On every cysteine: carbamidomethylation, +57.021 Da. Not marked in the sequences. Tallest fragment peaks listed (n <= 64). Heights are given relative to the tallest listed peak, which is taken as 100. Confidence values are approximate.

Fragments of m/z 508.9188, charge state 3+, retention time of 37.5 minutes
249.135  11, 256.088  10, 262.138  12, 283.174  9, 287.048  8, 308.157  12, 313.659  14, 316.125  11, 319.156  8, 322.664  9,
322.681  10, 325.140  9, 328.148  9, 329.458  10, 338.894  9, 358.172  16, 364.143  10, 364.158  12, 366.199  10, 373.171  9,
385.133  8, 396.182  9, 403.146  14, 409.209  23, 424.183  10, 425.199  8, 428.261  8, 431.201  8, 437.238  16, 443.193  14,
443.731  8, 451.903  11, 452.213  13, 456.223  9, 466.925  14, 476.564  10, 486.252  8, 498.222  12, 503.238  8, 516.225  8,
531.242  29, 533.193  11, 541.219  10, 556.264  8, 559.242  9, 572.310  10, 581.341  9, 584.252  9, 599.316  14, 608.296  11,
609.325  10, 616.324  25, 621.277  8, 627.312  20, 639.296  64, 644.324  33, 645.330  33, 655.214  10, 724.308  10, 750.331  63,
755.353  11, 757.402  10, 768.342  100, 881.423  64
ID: LKDGTELEETFDK
Reliability: 0.99
PTMs: none
Chemical formula: C66H105N15O26
Calculated monoisotopic mass: 1523.7355 Da
Intensity explained: 45%
Bond coverage: 6 of 12
Identified fragments: 262.138 is y2, 409.209 is y3, 639.296 is y5, 768.342 is y6, 881.423 is y7, 556.264 is y9^2, 644.324 is b6, 322.664 is b6^2, 757.402 is b7, 443.731 is b8^2, 621.277 is y5-H2O, 750.331 is y6-H2O, 249.135 is b5-H2O^2, 313.659 is b6-H2O^2, 503.238 is precursor-NH3^3, 403.146 is int DGTE

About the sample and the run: Enzyme used for proteolysis: trypsin. For these measurements the instrument was timsTOF Pro.